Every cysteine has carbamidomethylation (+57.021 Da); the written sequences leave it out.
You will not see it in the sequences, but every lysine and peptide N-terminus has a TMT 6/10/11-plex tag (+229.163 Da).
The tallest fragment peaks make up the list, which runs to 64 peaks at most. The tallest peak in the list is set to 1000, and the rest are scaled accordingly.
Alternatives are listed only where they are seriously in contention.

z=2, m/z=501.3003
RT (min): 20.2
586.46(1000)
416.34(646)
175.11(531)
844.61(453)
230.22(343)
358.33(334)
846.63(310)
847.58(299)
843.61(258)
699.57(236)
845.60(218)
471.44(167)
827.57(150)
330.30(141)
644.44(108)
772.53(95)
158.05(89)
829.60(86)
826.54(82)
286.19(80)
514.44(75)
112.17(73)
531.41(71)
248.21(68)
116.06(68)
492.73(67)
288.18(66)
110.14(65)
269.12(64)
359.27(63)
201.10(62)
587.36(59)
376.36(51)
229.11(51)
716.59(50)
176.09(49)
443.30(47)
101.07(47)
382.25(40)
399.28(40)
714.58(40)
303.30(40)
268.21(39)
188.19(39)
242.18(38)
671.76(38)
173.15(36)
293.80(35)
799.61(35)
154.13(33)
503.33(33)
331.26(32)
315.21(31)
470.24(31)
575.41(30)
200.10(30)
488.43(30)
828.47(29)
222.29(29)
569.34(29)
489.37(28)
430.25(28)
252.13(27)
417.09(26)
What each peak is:
| m/z | ion |
|---|---|
| 175.11 | y1 |
| 286.19 | y2-NH3 |
| 303.30 | y2 |
| 416.34 | y3 or b2 |
| 586.46 | y5 |
| 587.36 | y5 iso1 |
| 699.57 | b5 |
| 799.61 | a6 |
| 827.57 | b6 |
| 828.47 | b6 iso1 |
Interpretation: ADLGLQR 0.55; else QIGDALR 0.10; else something unlisted 0.35
The fragments do not clearly separate these candidates.
Neutral mass: 1000.586 Da

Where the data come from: The biological material was derived from Homo sapiens. The peptides come from proteins digested with trypsin. Recorded with HCD fragmentation (instrument: Orbitrap Fusion). Fragment m/z values are accurate only to about 0.5.